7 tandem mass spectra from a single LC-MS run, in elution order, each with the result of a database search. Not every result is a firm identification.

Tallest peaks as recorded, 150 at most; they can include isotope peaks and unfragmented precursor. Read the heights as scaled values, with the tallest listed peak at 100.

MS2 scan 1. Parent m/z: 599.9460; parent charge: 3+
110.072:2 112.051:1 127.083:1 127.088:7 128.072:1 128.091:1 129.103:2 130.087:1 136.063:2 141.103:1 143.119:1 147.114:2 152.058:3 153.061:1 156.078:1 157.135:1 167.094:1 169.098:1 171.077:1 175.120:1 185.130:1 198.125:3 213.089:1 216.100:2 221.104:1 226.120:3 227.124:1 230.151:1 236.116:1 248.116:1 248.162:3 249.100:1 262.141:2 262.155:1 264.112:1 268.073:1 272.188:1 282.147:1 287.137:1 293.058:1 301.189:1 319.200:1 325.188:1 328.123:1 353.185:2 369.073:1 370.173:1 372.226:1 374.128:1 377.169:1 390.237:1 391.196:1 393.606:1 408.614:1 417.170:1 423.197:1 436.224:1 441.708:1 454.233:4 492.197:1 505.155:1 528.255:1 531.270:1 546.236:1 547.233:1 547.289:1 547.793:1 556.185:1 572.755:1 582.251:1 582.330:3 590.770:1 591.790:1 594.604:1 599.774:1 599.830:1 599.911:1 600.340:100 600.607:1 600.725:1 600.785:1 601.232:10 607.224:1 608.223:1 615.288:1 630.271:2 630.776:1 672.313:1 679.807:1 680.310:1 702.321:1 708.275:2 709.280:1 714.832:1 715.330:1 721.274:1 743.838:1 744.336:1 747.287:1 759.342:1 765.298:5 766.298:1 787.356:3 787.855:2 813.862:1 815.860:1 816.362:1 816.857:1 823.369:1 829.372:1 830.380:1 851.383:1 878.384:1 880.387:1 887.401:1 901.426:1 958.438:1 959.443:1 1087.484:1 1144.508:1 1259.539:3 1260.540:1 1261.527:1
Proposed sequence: NPASGAVNGEAQSSHESR, high
Modifications: none; Chemical formula: C70H112N26O30; Share of listed intensity explained: 4%; Cleavages seen: 10 of 17; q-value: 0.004; Precursor neutral mass: 1796.816 Da
Fragment matches: 110.072 Imm-H, 175.120 y1, 262.155 y2, 370.173 b4, 391.196 y3, 528.255 y4, 615.288 y5, 702.321 y6, 714.832 y14^2+, 830.380 y7, 880.387 b10-17, 901.426 y8, 1087.484 y10

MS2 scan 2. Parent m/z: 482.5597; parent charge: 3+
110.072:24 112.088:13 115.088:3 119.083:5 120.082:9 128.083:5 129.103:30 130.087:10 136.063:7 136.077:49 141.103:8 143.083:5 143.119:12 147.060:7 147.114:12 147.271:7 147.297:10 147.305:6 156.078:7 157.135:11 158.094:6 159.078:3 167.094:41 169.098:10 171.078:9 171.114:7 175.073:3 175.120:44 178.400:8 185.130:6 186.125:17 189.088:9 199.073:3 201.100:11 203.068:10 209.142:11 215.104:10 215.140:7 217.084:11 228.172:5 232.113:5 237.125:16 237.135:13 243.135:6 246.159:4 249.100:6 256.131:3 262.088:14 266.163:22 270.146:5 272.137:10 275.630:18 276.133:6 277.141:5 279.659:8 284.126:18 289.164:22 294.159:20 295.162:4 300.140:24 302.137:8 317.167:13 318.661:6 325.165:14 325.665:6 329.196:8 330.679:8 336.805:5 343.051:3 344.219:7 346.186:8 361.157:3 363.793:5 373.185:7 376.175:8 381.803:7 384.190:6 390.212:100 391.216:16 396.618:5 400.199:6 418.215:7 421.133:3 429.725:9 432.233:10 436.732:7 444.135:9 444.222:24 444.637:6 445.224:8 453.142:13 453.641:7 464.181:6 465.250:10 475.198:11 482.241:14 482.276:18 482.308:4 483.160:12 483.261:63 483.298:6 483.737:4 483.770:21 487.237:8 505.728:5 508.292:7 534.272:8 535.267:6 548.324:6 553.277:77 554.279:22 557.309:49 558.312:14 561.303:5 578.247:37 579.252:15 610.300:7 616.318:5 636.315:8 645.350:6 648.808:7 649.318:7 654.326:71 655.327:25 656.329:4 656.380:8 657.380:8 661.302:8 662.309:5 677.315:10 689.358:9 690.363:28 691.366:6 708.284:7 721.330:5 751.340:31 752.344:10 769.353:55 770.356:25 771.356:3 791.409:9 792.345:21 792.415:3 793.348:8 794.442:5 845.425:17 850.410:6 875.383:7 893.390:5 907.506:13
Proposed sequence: (+57.02)-MKTC(+57.02)VDTYTNR, low; M(+57.02)KTC(+57.02)VDTYTNR, very low; MK(+57.02)TC(+57.02)VDTYTNR, very low
Same sequence; the site is what is uncertain.
Precursor neutral mass: 1444.657 Da
Fragment matches for the leading candidate: 112.088 Imm-R-17, 136.077 Imm-Y, 158.094 y1-17, 175.120 y1, 189.088 int. DT-28, 199.073 int. DT-18, 201.100 b3-17^2+, 215.104 int. VD, 217.084 int. DT, 262.088 int. TC(+57.02), 272.137 y2-17, 277.141 y4^2+, 289.164 y2, 300.140 b2-17, 317.167 b2, 318.661 y5-18^2+, 361.157 int. TC(+57.02)V, 373.185 y3-17, 376.175 y6-18^2+, 390.212 y3, 391.216 y3 isotope, 418.215 b3, 505.728 y8-18^2+, 535.267 y4-18, 553.277 y4, 554.279 y4 isotope, 578.247 b4, 579.252 b4 isotope, 636.315 y5-18, 649.318 a5, 654.326 y5, 655.327 y5 isotope, 656.329 y5 2nd isotope, 677.315 b5, 751.340 y6-18, 752.344 y6-18 isotope, 769.353 y6, 770.356 y6 isotope, 771.356 y6 2nd isotope, 792.345 b6, 793.348 b6 isotope, 850.410 y7-18, 875.383 b7-18, 893.390 b7

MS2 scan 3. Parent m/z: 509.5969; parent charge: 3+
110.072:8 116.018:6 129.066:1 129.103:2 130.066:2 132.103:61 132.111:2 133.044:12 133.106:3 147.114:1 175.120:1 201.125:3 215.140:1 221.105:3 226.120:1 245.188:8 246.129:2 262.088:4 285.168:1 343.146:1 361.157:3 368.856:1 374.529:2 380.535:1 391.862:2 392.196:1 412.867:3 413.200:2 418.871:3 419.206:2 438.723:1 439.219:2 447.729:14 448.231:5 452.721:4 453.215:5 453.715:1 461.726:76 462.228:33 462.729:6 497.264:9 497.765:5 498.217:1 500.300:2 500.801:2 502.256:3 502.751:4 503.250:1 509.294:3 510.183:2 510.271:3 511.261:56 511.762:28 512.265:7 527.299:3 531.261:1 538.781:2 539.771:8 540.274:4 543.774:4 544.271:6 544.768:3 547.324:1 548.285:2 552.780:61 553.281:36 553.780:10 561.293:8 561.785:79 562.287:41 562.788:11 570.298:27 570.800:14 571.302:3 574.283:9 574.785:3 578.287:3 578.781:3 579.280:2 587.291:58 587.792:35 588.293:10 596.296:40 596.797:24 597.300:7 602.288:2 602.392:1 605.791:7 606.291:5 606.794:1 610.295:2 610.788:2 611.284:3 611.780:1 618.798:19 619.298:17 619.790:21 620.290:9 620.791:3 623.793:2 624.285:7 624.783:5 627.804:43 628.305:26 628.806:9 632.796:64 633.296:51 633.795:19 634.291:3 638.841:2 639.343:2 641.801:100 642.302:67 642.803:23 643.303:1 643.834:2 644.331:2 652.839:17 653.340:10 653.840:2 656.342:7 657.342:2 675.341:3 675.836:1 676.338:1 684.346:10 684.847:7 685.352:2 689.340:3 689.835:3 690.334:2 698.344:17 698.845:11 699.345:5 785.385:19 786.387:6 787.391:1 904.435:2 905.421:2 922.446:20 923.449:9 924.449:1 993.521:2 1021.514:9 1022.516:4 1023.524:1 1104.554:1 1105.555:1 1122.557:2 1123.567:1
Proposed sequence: QRLEEEHVTC(+57.02)LL, very high
Modifications: carbamidomethylation on C10; Chemical formula: C64H107N19O22S; Share of listed intensity explained: 63%; Cleavages seen: 9 of 11; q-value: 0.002; Precursor neutral mass: 1525.769 Da
Fragment matches: 110.072 Imm-H, 132.103 y1, 133.044 Imm-C(cam), 133.106 y1 isotope, 201.125 int. VT, 245.188 y2, 262.088 int. TC(+57.02), 285.168 b2, 343.146 int. VTC(+57.02)-18, 361.157 int. VTC(+57.02), 452.721 b7-18^2+, 453.215 b7-17^2+, 453.715 b7-17^2+ isotope, 461.726 b7^2+, 462.228 b7^2+ isotope, 462.729 b7^2+ 2nd isotope, 498.217 int. HVTC(+57.02), 502.256 b8-18^2+, 502.751 b8-17^2+, 503.250 b8-17^2+ isotope, 511.261 b8^2+, 511.762 b8^2+ isotope, 512.265 b8^2+ 2nd isotope, 527.299 b4, 552.780 b9-18^2+, 553.281 b9-18^2+ isotope, 553.780 b9-18^2+ 2nd isotope, 561.785 b9^2+, 562.287 b9^2+ isotope, 562.788 b9^2+ 2nd isotope, 632.796 b10-18^2+, 633.296 b10-18^2+ isotope, 633.795 b10-18^2+ 2nd isotope, 634.291 b10-18^2+ 3rd isotope, 641.801 b10^2+, 642.302 b10^2+ isotope, 642.803 b10^2+ 2nd isotope, 643.303 b10^2+ 3rd isotope, 656.342 b5, 657.342 b5 isotope, 689.340 b11-18^2+, 689.835 b11-17^2+, 690.334 b11-17^2+ isotope, 698.344 b11^2+, 698.845 b11^2+ isotope, 699.345 b11^2+ 2nd isotope, 785.385 b6, 786.387 b6 isotope, 787.391 b6 2nd isotope, 904.435 b7-18, 905.421 b7-17, 922.446 b7, 923.449 b7 isotope, 924.449 b7 2nd isotope, 993.521 a8, 1021.514 b8, 1022.516 b8 isotope, 1023.524 b8 2nd isotope, 1104.554 b9-18, 1105.555 b9-18 isotope, 1122.557 b9, 1123.567 b9 isotope

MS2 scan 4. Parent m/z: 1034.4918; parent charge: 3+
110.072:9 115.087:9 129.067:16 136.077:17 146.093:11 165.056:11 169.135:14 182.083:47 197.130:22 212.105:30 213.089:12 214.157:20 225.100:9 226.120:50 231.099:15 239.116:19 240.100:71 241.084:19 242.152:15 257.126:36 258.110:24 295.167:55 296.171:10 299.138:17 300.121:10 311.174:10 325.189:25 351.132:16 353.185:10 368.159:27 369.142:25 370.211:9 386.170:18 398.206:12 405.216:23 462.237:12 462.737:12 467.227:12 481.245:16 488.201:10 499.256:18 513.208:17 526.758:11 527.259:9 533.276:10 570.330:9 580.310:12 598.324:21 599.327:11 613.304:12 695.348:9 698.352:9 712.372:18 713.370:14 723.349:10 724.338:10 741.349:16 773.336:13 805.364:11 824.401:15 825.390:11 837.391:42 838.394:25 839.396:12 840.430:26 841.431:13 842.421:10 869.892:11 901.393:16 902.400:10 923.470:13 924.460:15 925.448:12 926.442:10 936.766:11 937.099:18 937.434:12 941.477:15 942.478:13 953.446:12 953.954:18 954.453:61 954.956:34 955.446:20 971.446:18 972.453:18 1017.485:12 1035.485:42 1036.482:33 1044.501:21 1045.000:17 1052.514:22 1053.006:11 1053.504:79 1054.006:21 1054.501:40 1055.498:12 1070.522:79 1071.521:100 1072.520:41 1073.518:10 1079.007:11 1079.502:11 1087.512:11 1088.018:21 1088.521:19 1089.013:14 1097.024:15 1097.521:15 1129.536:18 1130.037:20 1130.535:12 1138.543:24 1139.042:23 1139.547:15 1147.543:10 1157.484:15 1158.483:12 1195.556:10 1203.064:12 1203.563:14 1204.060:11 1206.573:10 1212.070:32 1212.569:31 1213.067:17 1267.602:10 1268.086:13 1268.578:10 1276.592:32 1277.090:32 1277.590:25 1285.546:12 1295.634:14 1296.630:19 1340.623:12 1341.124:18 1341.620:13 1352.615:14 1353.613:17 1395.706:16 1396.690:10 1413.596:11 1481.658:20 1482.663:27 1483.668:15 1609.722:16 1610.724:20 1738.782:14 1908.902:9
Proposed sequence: VPNSSLNQTEPQVSSSHNPTSTEEQQLY, high
Modifications: none; Chemical formula: C129H201N37O52; Share of listed intensity explained: 36%; Cleavages seen: 12 of 27; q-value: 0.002; Precursor neutral mass: 3100.454 Da
Fragment matches: 110.072 Imm-H, 136.077 Imm-Y, 169.135 a2, 182.083 y1, 197.130 b2, 295.167 y2, 296.171 y2 isotope, 299.138 int. PNS, 311.174 b3, 325.189 int. PQV, 368.159 int. EQQ-18, 370.211 a4, 386.170 int. EQQ, 398.206 b4, 405.216 y3-18, 467.227 b5-18, 488.201 int. TEEQ, 499.256 int. EQQL, 533.276 y4-18, 570.330 a6, 580.310 b6-18, 598.324 b6, 599.327 b6 isotope, 695.348 b7-17, 712.372 b7, 713.370 b7 isotope, 840.430 b8, 841.431 b8 isotope, 923.470 b9-18, 941.477 b9, 942.478 b9 isotope, 953.954 b18^2+, 1044.501 b20-17^2+, 1045.000 b20-17^2+ isotope, 1052.514 b10-18, 1070.522 b10, 1071.521 b10 isotope, 1072.520 b10 2nd isotope, 1073.518 b10 3rd isotope, 1087.512 b21-18^2+, 1088.018 b21-17^2+, 1088.521 b21-17^2+ isotope, 1138.543 b22-17^2+, 1139.042 b22-17^2+ isotope, 1139.547 b22-17^2+ 2nd isotope, 1195.556 y10, 1203.064 b23-17^2+, 1203.563 b23-17^2+ isotope, 1204.060 b23-17^2+ 2nd isotope, 1295.634 b12, 1296.630 b12 isotope

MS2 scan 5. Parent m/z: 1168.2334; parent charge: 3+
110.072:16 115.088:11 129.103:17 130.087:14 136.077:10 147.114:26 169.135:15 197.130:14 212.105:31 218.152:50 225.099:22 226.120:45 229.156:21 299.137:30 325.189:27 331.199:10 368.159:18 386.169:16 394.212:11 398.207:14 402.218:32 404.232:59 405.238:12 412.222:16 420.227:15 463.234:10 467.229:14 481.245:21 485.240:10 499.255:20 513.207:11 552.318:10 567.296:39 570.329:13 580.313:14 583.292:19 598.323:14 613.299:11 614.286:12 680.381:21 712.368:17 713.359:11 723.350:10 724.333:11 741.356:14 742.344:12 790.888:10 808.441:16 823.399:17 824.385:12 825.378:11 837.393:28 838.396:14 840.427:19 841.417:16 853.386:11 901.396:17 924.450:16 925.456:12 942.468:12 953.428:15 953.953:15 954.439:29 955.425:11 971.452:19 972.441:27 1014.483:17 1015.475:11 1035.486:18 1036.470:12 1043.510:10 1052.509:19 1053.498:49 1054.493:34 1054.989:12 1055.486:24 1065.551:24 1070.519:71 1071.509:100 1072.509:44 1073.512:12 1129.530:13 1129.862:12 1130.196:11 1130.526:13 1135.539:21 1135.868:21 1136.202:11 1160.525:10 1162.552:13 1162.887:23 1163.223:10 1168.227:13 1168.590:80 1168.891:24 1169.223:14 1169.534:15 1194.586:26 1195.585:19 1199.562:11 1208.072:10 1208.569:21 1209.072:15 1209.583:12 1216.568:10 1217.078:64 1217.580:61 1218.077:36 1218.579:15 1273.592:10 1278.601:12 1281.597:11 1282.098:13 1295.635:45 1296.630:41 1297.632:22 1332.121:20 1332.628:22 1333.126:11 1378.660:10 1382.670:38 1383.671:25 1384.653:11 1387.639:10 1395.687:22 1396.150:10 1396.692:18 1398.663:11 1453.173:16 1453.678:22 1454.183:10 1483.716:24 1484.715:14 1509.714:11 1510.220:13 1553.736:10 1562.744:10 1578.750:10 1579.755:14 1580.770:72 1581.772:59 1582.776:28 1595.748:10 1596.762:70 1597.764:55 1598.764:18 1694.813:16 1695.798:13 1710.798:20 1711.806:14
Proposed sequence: VPNSSLNQTEPQVSSSH(+15.99)NPTSTEEQQLYWAK, low; VPNSSLNQTEP(+15.99)QVSSSHNPTSTEEQQLYWAK, very low; VPNSSLNQTEPQVSSSHNP(+15.99)TSTEEQQLYWAK, very low
Same sequence; the site is what is uncertain.
Precursor neutral mass: 3501.678 Da
Fragment matches for the leading candidate: 110.072 Imm-H, 129.103 y1-18, 130.087 y1-17, 136.077 Imm-Y, 147.114 y1, 169.135 a2, 197.130 b2, 212.105 int. PN, 218.152 y2, 226.120 int. PQ, 299.137 int. PNS, 325.189 int. PQV, 368.159 int. EQQ-18, 386.169 int. EQQ, 398.207 b4, 404.232 y3, 405.238 y3 isotope, 412.222 int. PQVS, 463.234 int. LYW, 467.229 b5-18, 485.240 b5, 499.255 int. EQQL, 567.296 y4, 570.329 a6, 580.313 b6-18, 598.323 b6, 613.299 int. PNSSLN, 680.381 y5, 712.368 b7, 790.888 y13^2+, 808.441 y6, 823.399 b8-17, 840.427 b8, 1052.509 b10-18, 1053.498 b10-17, 1054.493 b10-17 isotope, 1065.551 y8, 1070.519 b10, 1162.552 p-17^3+, 1162.887 p-17^3+ isotope, 1163.223 p-17^3+ 2nd isotope, 1168.227 p^3+, 1194.586 y9, 1195.585 y9 isotope, 1208.072 y21-18^2+, 1208.569 y21-17^2+, 1209.072 y21-17^2+ isotope, 1209.583 y21-17^2+ 2nd isotope, 1217.078 y21^2+, 1217.580 y21^2+ isotope, 1218.077 y21^2+ 2nd isotope, 1218.579 y21^2+ 3rd isotope, 1278.601 b12-17, 1281.597 y22^2+, 1282.098 y22^2+ isotope, 1295.635 b12, 1296.630 b12 isotope, 1297.632 b12 2nd isotope, 1332.121 y23^2+, 1332.628 y23^2+ isotope, 1333.126 y23^2+ 2nd isotope, 1382.670 y11, 1383.671 y11 isotope, 1387.639 y24-17^2+, 1396.150 y24^2+, 1483.716 y12, 1484.715 y12 isotope, 1509.714 y26^2+, 1510.220 y26^2+ isotope, 1580.770 y13, 1581.772 y13 isotope, 1582.776 y13 2nd isotope, 1596.762 y28^2+, 1694.813 y14

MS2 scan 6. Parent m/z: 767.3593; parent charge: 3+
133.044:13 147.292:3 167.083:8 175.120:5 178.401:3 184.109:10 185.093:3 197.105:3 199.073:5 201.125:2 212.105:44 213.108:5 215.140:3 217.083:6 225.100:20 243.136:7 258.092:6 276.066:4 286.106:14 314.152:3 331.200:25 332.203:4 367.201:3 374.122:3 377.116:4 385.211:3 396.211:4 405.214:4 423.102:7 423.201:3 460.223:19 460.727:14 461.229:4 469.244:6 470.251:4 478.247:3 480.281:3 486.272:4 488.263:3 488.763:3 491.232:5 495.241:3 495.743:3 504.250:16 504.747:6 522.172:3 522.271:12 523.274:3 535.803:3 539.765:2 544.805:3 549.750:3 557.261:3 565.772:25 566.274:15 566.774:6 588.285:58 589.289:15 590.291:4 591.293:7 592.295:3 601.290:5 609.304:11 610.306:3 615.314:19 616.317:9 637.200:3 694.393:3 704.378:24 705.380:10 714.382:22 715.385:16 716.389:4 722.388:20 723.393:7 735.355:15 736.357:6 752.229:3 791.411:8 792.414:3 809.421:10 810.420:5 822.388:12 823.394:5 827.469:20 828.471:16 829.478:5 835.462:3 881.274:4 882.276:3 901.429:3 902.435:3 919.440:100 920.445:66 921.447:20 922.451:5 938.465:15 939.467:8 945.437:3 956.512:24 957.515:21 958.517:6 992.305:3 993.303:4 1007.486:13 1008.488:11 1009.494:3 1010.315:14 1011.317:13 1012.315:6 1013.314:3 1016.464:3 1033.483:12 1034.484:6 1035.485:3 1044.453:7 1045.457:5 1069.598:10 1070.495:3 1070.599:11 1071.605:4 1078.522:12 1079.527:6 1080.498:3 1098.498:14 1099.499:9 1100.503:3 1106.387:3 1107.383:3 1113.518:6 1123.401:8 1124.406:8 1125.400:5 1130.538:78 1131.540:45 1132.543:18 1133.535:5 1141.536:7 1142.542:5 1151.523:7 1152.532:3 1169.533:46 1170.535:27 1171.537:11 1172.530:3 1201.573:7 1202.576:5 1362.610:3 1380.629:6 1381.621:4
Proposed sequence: EFDRHSGSDRSSFSHYSGLK isolated at M+1, low
Precursor neutral mass: 2299.056 Da (M+1 peak)
Fragment matches: 396.211 y7^2+, 504.250 y9-18^2+, 704.378 y6, 705.380 y6 isotope, 791.411 y7, 792.414 y7 isotope

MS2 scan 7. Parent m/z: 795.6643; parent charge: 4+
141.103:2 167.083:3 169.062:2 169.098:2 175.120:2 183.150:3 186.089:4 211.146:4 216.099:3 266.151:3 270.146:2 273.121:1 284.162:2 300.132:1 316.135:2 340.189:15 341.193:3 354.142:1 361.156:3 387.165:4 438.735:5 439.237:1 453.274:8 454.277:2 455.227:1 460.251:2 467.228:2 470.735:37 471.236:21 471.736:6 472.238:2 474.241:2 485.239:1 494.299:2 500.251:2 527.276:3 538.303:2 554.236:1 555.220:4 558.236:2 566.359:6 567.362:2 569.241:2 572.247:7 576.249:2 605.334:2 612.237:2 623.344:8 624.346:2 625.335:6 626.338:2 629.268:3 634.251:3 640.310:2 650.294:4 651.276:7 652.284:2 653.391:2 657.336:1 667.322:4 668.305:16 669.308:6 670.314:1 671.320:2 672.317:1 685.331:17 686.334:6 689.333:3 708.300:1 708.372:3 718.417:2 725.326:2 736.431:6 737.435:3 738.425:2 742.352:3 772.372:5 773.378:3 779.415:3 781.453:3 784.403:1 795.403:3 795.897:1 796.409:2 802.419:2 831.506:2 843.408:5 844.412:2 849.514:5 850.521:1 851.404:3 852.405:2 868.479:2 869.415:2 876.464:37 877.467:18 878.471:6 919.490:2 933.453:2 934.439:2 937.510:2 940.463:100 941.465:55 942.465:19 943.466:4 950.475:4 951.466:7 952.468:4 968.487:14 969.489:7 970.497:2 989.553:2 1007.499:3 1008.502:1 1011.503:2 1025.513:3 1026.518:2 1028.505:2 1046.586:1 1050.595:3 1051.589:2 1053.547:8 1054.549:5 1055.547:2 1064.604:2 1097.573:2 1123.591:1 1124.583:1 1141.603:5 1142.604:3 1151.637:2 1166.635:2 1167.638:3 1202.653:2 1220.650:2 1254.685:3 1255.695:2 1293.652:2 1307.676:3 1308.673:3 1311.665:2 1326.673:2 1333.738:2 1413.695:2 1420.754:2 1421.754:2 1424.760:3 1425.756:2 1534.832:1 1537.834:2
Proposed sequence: GQNSNALPSVLLELLSQ(+0.98)SC(+57.02)LIPAM(+15.99)SSYLR isolated at M+1, low; GQNSNALPSVLLELLSQSC(+57.02)LIPAM(+15.99)SSYLR isolated at M+2, low
Deamidation and a 13C precursor both add about 1 Da.
Precursor neutral mass: 3178.628 Da (M+1 peak)
Fragment matches for the leading candidate: 141.103 int. PA-28, 169.062 b2-17, 169.098 int. PA, 175.120 y1, 183.150 int. LP-28, 186.089 b2, 211.146 int. LP, 266.151 int. PSV-18, 273.121 int. SNA, 284.162 int. PSV, 300.132 b3, 316.135 int. PAM(+15.99), 361.156 int. SC(+57.02)L, 387.165 b4, 438.735 y8-64^2+, 439.237 y8-64^2+ isotope, 470.735 y8^2+, 471.236 y8^2+ isotope, 471.736 y8^2+ 2nd isotope, 472.238 y8^2+ 3rd isotope, 474.241 int. SC(+57.02)LI, 527.276 y9^2+, 538.303 y4, 554.236 b6-18, 555.220 b6-17, 572.247 b6, 625.335 y5, 626.338 y5 isotope, 657.336 a7, 667.322 b7-18, 668.305 b7-17, 669.308 b7-17 isotope, 670.314 b7-17 2nd isotope, 685.331 b7, 686.334 b7 isotope, 708.372 y6-64, 772.372 y6, 773.378 y6 isotope, 779.415 y7-64, 843.408 y7, 844.412 y7 isotope, 851.404 b9-18, 852.405 b9-18 isotope, 869.415 b9, 876.464 y8-64, 877.467 y8-64 isotope, 878.471 y8-64 2nd isotope, 940.463 y8, 941.465 y8 isotope, 942.465 y8 2nd isotope, 943.466 y8 3rd isotope, 950.475 b10-18, 951.466 b10-17, 952.468 b10-17 isotope, 968.487 b10, 969.489 b10 isotope, 970.497 b10 2nd isotope, 989.553 y9-64, 1053.547 y9, 1054.549 y9 isotope, 1055.547 y9 2nd isotope, 1097.573 y19-17^2+, 1166.635 y10, 1167.638 y10 isotope, 1326.673 y11, 1413.695 y12

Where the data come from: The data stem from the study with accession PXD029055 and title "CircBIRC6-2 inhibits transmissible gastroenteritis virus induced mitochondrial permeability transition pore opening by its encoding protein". Species of origin: Sus scrofa domesticus. Experimental condition: strain: IPEC-J2; material: cells; genotype: overexpression of Flag-BIRC6-236aa; treatment: TGEV infection; dose: 1 MOI; time: 12 h after infection. Protease: trypsin. Instrument and fragmentation method: Orbitrap Fusion Lumos, HCD.